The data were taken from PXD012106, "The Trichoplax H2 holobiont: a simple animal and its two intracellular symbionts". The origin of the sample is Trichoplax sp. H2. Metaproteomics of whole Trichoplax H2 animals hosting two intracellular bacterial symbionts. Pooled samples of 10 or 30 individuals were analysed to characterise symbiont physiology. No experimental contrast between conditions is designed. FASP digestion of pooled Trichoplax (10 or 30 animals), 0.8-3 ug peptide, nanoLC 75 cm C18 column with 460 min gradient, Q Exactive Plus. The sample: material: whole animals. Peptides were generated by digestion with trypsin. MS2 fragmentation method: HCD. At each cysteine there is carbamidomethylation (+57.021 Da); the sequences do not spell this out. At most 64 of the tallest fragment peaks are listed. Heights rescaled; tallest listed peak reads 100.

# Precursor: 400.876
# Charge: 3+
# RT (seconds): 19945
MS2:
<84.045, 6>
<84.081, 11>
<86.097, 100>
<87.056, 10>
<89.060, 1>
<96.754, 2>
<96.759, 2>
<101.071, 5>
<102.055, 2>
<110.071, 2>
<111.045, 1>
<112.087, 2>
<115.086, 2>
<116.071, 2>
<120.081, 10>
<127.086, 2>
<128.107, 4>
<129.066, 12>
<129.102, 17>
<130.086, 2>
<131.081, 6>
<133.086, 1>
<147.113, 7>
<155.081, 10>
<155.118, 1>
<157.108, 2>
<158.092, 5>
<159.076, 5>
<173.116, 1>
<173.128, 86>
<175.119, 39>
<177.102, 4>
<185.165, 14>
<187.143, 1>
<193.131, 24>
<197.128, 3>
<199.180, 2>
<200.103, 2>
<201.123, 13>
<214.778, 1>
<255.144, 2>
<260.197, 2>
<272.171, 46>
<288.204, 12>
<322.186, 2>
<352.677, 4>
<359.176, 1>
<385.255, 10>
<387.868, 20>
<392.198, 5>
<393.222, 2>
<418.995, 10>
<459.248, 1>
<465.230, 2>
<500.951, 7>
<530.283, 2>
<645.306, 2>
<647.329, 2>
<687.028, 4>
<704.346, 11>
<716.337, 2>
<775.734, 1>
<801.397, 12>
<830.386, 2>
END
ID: SIAGAPGSTHFR
How sure: 0.99
Mods: none | Chemical formula: C52H81N17O16 | Calculated mass: 1199.6047 Da | Intensity explained: 56% | Cleavages seen: 8 of 11 | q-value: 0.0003 | Protein: Fibrinogen C-terminal domain-containing protein (TRIADDRAFT_61683, B3SBN9) | Protein positions: 104-115 | Stretches of unproven order: S1-I2, G4-A5, S8-T9
Interpreted peaks: 86.10 (imm. L/I); 101.07 (int AG-CO); 110.07 (imm. H); 112.09 (imm. R-NH3); 120.08 (imm. F); 127.09 (int PG-CO); 129.07 (int AG); 155.08 (int PG); 157.11 (y(1)-H2O); 158.09 (y(1)-NH3); 173.13 (a(2)); 175.12 (y(1)); 200.10 (int AGA); 201.12 (b(2)); 322.19 (y(2)); 352.68 (y(6)^2); 392.20 (y(7)-H2O^2); 459.25 (y(3)); 465.23 (y(9)^2); 647.33 (y(5)); 704.35 (y(6)); 801.40 (y(7))